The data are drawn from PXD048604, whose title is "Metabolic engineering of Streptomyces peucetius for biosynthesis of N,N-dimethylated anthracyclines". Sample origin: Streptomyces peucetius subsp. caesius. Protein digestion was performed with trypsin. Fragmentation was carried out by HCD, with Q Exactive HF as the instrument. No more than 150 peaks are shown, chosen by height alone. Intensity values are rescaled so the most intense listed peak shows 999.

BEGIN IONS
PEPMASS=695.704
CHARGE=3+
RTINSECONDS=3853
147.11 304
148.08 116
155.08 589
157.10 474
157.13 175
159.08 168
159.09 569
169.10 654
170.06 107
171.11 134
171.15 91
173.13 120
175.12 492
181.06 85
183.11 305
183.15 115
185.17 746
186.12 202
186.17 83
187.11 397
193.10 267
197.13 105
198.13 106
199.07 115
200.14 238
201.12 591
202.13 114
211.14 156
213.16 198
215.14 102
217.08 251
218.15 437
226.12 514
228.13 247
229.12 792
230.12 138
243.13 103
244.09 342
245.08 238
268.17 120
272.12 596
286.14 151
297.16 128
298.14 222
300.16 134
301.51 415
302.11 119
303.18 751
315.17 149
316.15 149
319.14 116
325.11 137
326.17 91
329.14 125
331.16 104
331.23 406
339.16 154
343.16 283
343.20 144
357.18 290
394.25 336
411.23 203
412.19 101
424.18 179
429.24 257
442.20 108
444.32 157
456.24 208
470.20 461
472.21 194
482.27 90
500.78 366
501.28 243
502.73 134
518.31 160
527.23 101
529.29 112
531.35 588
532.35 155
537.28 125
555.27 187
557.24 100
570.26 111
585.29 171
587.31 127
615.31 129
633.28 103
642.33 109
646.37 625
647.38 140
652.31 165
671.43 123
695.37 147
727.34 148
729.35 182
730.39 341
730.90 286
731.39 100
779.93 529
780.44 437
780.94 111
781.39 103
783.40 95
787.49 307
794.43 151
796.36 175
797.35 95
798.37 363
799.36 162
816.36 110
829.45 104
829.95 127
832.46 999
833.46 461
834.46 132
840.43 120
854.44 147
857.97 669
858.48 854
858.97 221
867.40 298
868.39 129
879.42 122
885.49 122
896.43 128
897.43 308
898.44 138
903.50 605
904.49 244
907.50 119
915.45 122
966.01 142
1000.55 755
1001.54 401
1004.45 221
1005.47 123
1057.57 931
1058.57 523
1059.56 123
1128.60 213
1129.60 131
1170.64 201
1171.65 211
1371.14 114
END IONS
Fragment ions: 147.11 y1+ +K, 218.15 y2+ +A, 331.23 y3+ +L, 444.32 y4+ +L, 531.35 y5+ +S, 646.37 y6+ +D, 832.46 y7+ +W, 903.50 y8+ +A, 1000.55 y9+ +P, 500.78 y9++, 1057.57 y10+ +G, 529.29 y10++, 1170.64 y11+ +I, 229.12 b2+ +LD, 300.16 b3+ +A, 357.18 b4+ +G, 456.24 b5+ +V, 585.29 b6+ +E, 729.35 b8+ +SG, 816.36 b9+ +S, 915.45 b10+ +V, 200.14 y2-H2O+, 885.49 y8-H2O+, 339.16 b4-H2O+, 798.37 b9-H2O+, 897.43 b10-H2O+, 201.12 a2+, 226.12 int GPA, 228.13 int AGV, 244.09 int DAG, 268.17 int IGP, 298.14 int VES-H2O, 316.15 int VES, 331.16 int SGSV, 343.16 int DAGV, 429.24 int DSLL, 470.20 int PAWD, 557.24 int PAWDS, 159.09 imm. W, 202.13 a2+ 13C, 230.12 b2+ 13C, 532.35 y5+ 13C, 647.38 y6+ 13C, 833.46 y7+ 13C, 834.46 y7+ 13C2, 898.44 b10-H2O+ 13C, 1058.57 y10+ 13C, 1171.65 y11+ 13C
Interpretation: LDAGVESGSVIGPAWDSLLAK [almost certain, 99%]
Formula: C93H149N23O31 | Monoisotopic mass: 2084.0790 Da